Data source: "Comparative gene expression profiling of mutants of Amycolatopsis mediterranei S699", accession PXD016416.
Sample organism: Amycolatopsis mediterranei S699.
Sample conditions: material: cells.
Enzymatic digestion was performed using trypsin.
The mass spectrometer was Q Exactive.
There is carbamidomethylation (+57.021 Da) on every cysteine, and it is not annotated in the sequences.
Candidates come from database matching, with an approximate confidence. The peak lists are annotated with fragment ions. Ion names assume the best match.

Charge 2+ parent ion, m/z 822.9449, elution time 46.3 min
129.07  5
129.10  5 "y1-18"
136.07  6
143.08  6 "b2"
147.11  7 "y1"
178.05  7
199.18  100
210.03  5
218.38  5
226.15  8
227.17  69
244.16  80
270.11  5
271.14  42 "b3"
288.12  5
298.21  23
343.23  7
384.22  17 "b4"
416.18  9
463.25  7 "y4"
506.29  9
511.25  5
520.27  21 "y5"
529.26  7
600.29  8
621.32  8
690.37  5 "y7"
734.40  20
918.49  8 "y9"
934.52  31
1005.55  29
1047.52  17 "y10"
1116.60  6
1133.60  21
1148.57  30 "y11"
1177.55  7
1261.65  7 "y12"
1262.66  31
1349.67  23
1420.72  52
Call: AAQILTELDAVGNTTK - 99%
Mods: none; Share of listed intensity explained: 22%; Bonds covered: 10 of 15; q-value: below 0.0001; Taxon: Amycolatopsis mediterranei; Residues whose order the peaks leave open: L8-D9, A10-V11, N13-T15